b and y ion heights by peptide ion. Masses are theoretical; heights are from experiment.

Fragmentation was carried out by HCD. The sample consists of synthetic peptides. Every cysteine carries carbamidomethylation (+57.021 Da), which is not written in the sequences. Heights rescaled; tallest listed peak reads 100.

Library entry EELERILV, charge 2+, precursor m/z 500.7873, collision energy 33
	118.086(28.0) (y1)
	231.170(16.0) (y2)
	259.092(20.0) (b2)
	629.398(58.0) (y5)
	657.320(22.0) (b5)
	742.482(100.0) (y6)
	770.404(15.0) (b6)
	871.525(10.0) (y7)
	883.488(8.0) (b7)

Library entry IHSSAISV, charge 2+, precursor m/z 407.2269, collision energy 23
	118.086(51.0) (y1)
	205.118(100.0) (y2)
	251.150(10.0) (b2)
	305.171(2.0) (b6^2+)
	338.182(4.0) (b3)
	348.687(10.0) (b7^2+)
	425.214(2.0) (b4)
	496.251(49.0) (b5)
	609.336(76.0) (b6)
	696.367(36.0) (b7)

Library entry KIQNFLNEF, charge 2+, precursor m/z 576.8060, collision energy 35
	166.086(100.0) (y1)
	242.186(7.0) (b2)
	295.129(7.0) (y2)
	316.182(4.0) (b5^2+)
	370.245(23.0) (b3)
	372.724(2.0) (b6^2+)
	409.172(6.0) (y3)
	484.288(21.0) (b4)
	494.267(10.0) (b8^2+)
	631.356(41.0) (b5)
	744.440(24.0) (b6)
	858.483(19.0) (b7)
	987.526(9.0) (b8)

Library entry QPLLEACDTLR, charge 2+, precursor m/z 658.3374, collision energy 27
	175.119(8.3) (y1)
	339.203(4.2) (b3)
	389.251(16.7) (y3)
	489.240(8.3) (y8^2+)
	504.278(8.3) (y4)
	594.308(8.3) (y10^2+)
	664.308(33.3) (y5)
	735.345(100.0) (y6)
	864.388(83.3) (y7)
	977.472(20.8) (y8)
	1090.556(20.8) (y9)

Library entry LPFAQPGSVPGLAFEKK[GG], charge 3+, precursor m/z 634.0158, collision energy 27
	195.129(1.0) (y2^2+)
	211.144(2.0) (b2)
	261.156(5.0) (y1)
	333.184(2.0) (y4^2+)
	368.703(3.0) (y5^2+)
	389.251(5.0) (y2)
	425.245(2.0) (y6^2+)
	502.282(100.0) (y8^2+)
	518.293(12.0) (y3)
	551.816(2.0) (y9^2+)
	557.308(18.0) (b5)
	665.362(34.0) (y4)
	672.370(6.0) (y12^2+)
	711.382(5.0) (b7)
	736.399(35.0) (y5)
	798.414(15.0) (b8)
	849.483(8.0) (y6)
	893.978(5.0) (y16^2+)
	897.483(41.0) (b9)
	906.504(15.0) (y7)
	1003.557(33.0) (y8)
	1051.557(17.0) (b11)